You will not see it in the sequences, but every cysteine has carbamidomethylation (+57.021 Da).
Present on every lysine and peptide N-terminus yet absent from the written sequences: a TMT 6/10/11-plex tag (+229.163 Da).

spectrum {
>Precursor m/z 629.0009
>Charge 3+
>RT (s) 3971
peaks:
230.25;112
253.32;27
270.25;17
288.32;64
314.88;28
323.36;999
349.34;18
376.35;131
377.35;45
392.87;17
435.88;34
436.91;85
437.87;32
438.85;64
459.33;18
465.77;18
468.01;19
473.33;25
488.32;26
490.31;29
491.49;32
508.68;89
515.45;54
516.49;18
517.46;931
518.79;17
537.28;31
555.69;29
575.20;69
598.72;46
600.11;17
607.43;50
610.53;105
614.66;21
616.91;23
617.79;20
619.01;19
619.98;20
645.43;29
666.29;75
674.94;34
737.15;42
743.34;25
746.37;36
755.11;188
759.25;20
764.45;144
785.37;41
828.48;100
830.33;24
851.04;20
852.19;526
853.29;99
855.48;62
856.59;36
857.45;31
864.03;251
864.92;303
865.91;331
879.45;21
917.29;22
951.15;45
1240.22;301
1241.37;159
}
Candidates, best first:
* FCEADVSSDLRK	99%
Modifications: only the fixed ones
Error: -0.4 ppm
Intensity explained: 60%
Precursor neutral mass: 1883.981 Da
Residues whose order the peaks leave open: F1-C2, V6-D9, L10-R11
Fragment ions:
y1	376.35
y3	645.43
y3(2+)	323.36
y7(2+)	517.46
y9(2+)	610.53
y10(2+)	674.94
b2	537.28
b3	666.29
b4	737.15
b5	852.19
b9	1240.22
y4-NH3	743.34
y5-NH3	830.33
y7-NH3(2+) or y7-H2O(2+)	508.68
y11(2+) or b11(2+)	755.11
b5 M+1	853.29
b9 M+1	1241.37

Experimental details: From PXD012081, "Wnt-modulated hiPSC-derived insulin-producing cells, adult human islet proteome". Sampled organism(s): Homo sapiens. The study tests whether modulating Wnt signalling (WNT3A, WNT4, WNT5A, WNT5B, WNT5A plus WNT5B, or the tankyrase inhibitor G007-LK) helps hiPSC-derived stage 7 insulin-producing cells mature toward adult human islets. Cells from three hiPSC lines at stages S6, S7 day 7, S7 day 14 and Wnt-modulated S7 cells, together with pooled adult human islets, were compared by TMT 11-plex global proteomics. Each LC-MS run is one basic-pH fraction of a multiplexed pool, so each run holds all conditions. Sample conditions: run type: fraction series; material: hiPSC-derived pancreatic endocrine cells and adult pancreatic islets (mixed in TMT pool); extract: basic pH reversed-phase peptide fraction. Digestion of the proteins employed trypsin. MS instrument: Orbitrap Fusion | fragmentation: CID. Expect fragment mass errors of up to 0.5 m/z.